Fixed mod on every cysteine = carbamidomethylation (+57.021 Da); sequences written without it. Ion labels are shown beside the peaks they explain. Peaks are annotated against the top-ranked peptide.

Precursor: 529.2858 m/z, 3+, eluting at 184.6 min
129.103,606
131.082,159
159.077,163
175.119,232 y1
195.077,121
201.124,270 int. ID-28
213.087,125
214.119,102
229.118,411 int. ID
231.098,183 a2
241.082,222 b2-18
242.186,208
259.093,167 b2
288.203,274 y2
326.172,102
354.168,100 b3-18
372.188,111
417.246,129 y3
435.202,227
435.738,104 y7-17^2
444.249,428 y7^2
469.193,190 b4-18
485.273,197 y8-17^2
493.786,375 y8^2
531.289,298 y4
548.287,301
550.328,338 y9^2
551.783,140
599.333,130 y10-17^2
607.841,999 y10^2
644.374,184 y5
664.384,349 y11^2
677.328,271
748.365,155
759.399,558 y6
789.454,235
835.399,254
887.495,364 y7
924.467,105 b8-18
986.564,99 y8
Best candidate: EEIDLVKDLNELR
Probability: 0.99
PTMs: none
Precursor mass error: -0.2 ppm
Backbone bonds with an ion: 11 of 12
Observed mass: 1584.836 Da
Peptide ends: one end was not made by the enzyme
Order not shown by the fragments: none

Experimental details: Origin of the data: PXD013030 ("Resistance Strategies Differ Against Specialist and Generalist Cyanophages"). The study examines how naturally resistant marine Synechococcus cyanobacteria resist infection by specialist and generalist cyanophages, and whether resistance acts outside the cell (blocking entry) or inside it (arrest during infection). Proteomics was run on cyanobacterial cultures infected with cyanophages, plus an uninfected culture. Sample conditions: organism: Synechococcus; treatment: cyanophage infection. The digesting enzyme was trypsin. The measurements used Q Exactive as the mass spectrometer and HCD for fragmentation.